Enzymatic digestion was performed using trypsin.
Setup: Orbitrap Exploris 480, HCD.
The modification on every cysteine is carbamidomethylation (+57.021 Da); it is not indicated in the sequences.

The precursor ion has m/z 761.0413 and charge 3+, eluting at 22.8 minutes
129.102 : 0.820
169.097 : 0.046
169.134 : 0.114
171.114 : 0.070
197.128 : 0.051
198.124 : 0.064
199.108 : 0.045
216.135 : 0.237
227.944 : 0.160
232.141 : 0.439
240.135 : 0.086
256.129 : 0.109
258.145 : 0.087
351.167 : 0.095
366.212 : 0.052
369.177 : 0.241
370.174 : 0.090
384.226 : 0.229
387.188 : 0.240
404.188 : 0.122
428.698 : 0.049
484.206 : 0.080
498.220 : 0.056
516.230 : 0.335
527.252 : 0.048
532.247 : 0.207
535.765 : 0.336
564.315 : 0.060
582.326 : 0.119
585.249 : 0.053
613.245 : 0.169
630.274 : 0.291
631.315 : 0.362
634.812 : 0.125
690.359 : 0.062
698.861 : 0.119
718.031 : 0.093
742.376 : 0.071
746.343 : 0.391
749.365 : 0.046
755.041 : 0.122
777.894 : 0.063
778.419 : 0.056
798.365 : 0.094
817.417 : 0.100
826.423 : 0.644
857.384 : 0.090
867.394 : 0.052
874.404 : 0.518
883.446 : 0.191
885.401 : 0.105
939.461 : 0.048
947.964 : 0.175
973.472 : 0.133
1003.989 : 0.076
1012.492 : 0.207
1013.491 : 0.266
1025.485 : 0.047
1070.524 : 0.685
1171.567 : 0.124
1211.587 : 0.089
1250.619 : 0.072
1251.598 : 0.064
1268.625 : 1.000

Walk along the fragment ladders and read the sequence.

Precursor neutral mass is 2280.102 Da (m/z 761.0413, charge state 3+).

From the C-terminus, the y series, with water plus one proton (19.018) as its origin:
y2 232.141: +213.123 = a gap consistent with G + R, or N + V
y4 404.188: +172.047 = a gap consistent with D + G
y5 532.247: +128.059 = Q
y6 631.315: +99.068 = V
y7 746.343: +115.028 = D
y8 874.404: +128.061 = Q
y9 973.472: +99.068 = V
y10 1070.524: +97.052 = P
y11 1171.567: +101.043 = T
y12 1268.625: +97.058 = P
Delta mass, final y ion to intact peptide (MH+): 1012.48 = unidentified residues

b series (read from the N-terminus; start 1.007, a proton):
b2 258.145: +257.138 = a gap consistent with E + K, or R + T
b3 387.188: +129.043 = E
b4 516.230: +129.042 = E
b5 630.274: +114.044 = N
b7 798.365: +168.091 = a gap consistent with A + P
b8 885.401: +87.036 = S
b9 1013.491: +128.090 = K
b11 1211.587: +198.096 = a gap consistent with P + T

From these steps alone: {257.138}EEN{168.091}SKPTPVQDVQ{172.047}{213.123}.

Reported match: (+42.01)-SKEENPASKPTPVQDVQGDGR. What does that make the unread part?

(+42.01)-SK accounts for the 257.138 gap (calc. 257.138).
PA accounts for the 168.091 gap (calc. 168.090).
GD accounts for the 172.047 gap (calc. 172.048).
GR accounts for the 213.123 gap (calc. 213.123).
Whole peptide: calculated 2280.098 Da, measured 2280.102.

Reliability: 0.99
Peaks accounted for:
1268.625 y12
1070.524 y10
826.423 y16++
874.404 y8
232.141 y2
746.343 y7
631.315 y6
535.765 y10++
516.230 b4
630.274 b5
1013.491 b9
369.177 b3-H2O
387.188 b3
216.135 int SK
384.226 int PASK
1012.492 y19++
532.247 y5
883.446 y17++
947.964 y18++
613.245 b5-NH3
973.472 y9
634.812 y12++
1171.567 y11
404.188 y4
755.041 parent-H2O+++
582.326 int PASKPT
698.861 y13++
169.134 int PV-CO
256.129 int PAS
885.401 b8
817.417 y16-H2O++
798.365 b7
718.031 y20+++
370.174 int NPAS
857.384 y8-NH3
1211.587 b11
258.145 b2
240.135 b2-H2O
1250.619 y12-H2O
742.376 y14++
171.114 int PT-CO
1251.598 y12-NH3
198.124 int SK-H2O
777.894 y15++
690.359 y13-NH3++
498.220 b4-H2O
867.394 b8-H2O
197.128 int PV
428.698 y8-H2O++
527.252 y10-NH3++
939.461 b17++
1025.485 b19++
169.097 int PA
199.108 int PT